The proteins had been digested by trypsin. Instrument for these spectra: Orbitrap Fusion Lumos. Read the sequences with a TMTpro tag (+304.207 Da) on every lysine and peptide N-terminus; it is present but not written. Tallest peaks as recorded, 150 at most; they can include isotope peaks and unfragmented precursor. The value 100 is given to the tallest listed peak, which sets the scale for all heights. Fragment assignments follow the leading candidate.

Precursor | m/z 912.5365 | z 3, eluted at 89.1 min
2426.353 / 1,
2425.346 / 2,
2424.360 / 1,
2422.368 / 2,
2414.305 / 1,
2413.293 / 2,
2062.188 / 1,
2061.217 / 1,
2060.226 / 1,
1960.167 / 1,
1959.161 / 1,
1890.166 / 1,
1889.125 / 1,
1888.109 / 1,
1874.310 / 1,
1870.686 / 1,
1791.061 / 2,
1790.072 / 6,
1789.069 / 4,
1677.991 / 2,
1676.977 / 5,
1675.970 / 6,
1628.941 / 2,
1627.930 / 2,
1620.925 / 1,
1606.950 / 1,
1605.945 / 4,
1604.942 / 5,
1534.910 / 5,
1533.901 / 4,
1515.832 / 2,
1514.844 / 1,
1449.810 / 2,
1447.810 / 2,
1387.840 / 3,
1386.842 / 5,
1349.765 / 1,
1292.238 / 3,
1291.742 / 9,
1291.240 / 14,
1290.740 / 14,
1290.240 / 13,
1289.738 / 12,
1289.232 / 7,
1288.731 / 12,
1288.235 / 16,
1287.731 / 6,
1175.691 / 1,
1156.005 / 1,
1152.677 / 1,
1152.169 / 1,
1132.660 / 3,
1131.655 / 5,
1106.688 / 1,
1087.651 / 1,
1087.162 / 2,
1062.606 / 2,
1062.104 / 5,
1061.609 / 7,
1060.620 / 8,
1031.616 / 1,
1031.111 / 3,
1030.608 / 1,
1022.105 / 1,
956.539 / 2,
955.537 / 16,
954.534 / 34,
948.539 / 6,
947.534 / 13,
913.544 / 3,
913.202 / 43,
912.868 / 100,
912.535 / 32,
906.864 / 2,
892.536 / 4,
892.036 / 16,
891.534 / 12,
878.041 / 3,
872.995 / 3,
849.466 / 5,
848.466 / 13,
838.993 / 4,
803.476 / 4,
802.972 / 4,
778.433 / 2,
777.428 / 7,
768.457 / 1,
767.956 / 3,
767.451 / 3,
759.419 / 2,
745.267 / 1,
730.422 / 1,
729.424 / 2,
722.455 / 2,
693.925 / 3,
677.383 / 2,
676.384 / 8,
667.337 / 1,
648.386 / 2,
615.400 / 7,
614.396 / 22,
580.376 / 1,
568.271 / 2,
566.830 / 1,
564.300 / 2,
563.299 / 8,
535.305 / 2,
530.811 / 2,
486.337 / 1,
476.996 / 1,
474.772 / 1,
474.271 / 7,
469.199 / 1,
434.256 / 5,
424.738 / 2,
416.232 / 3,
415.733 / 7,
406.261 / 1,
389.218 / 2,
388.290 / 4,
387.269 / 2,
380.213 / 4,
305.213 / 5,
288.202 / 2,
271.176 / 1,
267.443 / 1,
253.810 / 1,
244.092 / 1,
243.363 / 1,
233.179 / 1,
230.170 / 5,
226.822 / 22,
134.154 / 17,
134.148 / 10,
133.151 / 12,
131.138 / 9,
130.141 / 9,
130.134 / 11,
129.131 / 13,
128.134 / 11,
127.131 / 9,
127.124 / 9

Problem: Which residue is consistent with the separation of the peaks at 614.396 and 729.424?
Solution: The peaks are 115.028 apart, matching aspartate (D) with residue mass 115.027.

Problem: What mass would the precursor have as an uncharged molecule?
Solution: 2734.588 Da, obtained as 3 × (m/z − 1.00728).

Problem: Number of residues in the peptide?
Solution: Length: 19 residues.

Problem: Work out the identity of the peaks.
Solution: 288.202 [y2], 387.269 [y3], 486.337 [y4], 614.396 [y5], 729.424 [y6], 954.534 [y8], 1386.842 [y9], 693.925 [y9(2+)], 1533.901 [y10], 767.451 [y10(2+)], 1604.942 [y11], 802.972 [y11(2+)], 1675.970 [y12], 1789.069 [y13], 1888.109 [y14], 1959.161 [y15], 2060.226 [y16], 1030.608 [y16(2+)], 1087.162 [y17(2+)], 434.256 [b1], 563.299 [b2], 676.384 [b3], 777.428 [b4], 848.466 [b5], 947.534 [b6], 1060.620 [b7], 1131.655 [b8], 1349.765 [b10], 891.534 [b11(2+)], 1061.609 [b14(2+)], 271.176 [y2-NH3], 1022.105 [y16-NH3(2+)], 759.419 [b4-H2O], 406.261 [a1], 535.305 [a2], 648.386 [a3], 906.864 [p-NH3(3+)], 912.535 [p(3+)], 244.092 [int(QD)], 469.199 [int(PQDQ)], 568.271 [int(PQDQV)], 580.376 [int(FK)], 667.337 [int(PQDQVV)], 722.455 [int(AAFK)], 305.213 [cleaved tag], 127.124 [tag reporter], 127.131 [tag reporter], 128.134 [tag reporter], 129.131 [tag reporter], 130.134 [tag reporter], 130.141 [tag reporter], 131.138 [tag reporter], 133.151 [tag reporter], 134.148 [tag reporter], 134.154 [tag reporter], 564.300 [b2+i], 615.400 [y5+i], 677.383 [b3+i], 730.422 [y6+i], 767.956 [y10(2+)+i], 768.457 [y10(2+)+2i], 778.433 [b4+i], 803.476 [y11(2+)+i], 849.466 [b5+i], 892.036 [b11(2+)+i], 892.536 [b11(2+)+2i], 912.868 [p(3+)+i], 913.202 [p(3+)+2i], 913.544 [p(3+)+3i], 948.539 [b6+i], 955.537 [y8+i], 956.539 [y8+2i], 1062.104 [b14(2+)+i], 1062.606 [b14(2+)+2i], 1132.660 [b8+i], 1387.840 [y9+i], 1534.910 [y10+i], 1605.945 [y11+i], 1606.950 [y11+2i], 1676.977 [y12+i], 1677.991 [y12+2i], 1790.072 [y13+i], 1791.061 [y13+2i], 1889.125 [y14+i], 1960.167 [y15+i], 2061.217 [y16+i]

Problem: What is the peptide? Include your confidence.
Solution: EEITAVLAAFKPQDQVVLR, 99%